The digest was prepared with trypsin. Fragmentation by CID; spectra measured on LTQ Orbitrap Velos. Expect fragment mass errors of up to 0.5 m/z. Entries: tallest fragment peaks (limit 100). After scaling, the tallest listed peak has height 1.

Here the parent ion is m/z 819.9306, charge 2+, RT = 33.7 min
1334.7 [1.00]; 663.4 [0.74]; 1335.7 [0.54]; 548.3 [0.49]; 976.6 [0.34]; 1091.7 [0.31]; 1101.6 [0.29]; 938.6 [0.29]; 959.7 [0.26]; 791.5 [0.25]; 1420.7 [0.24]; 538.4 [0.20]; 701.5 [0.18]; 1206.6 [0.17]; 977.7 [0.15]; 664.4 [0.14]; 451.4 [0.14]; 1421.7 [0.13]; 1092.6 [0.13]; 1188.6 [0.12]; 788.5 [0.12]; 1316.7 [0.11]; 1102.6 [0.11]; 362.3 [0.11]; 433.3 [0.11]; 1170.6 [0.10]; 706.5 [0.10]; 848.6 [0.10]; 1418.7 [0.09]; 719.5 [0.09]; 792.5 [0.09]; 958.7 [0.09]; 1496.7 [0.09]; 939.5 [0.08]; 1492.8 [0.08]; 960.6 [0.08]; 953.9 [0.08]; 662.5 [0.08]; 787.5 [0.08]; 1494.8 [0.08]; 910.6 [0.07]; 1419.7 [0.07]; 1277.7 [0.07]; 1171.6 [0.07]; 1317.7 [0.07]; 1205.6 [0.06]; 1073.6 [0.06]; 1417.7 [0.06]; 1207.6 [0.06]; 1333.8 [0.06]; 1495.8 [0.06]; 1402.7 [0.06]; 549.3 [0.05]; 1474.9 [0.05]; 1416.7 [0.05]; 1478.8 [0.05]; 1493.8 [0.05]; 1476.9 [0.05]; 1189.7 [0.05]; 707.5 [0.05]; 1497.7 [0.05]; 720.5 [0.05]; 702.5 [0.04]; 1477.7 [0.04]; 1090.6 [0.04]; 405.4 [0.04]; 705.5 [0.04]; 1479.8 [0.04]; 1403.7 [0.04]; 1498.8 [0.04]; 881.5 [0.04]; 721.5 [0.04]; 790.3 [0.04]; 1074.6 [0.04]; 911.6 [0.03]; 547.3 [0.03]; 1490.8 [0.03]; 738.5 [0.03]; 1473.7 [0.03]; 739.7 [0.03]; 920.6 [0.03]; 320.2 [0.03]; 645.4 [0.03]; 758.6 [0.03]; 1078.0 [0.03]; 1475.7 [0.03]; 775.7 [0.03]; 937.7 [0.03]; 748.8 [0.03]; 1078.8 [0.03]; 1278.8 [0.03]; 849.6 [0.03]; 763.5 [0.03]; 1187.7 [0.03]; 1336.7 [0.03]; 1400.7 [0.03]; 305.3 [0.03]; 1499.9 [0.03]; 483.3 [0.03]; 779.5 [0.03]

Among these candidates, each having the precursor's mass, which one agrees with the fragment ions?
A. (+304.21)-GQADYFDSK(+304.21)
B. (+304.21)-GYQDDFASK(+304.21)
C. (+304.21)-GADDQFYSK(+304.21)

(+304.21)-GADDQFYSK(+304.21) (C).

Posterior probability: 99%
Annotated peaks: {"y1": 451.4, "y2": 538.4, "y3": 701.5, "y4": 848.6, "y5": 976.6, "y6": 1091.7, "y7": 1206.6, "y8": 1277.7, "b1": 362.3, "b2": 433.3, "b3": 548.3, "b4": 663.4, "b5": 791.5, "b6": 938.6, "b7": 1101.6, "b8": 1188.6, "y5-18": 958.7, "y5-17": 959.7, "b4-18": 645.4, "b8-18": 1170.6, "a2": 405.4, "a5": 763.5, "a6": 910.6, "b3 iso1": 549.3, "b4 iso1": 664.4, "y3 iso1": 702.5, "b5 iso1": 792.5, "y4 iso1": 849.6, "b6 iso1": 939.5, "y5-17 iso1": 960.6, "y5 iso1": 977.7, "y6 iso1": 1092.6, "b7 iso1": 1102.6, "y7 iso1": 1207.6, "y8 iso1": 1278.8}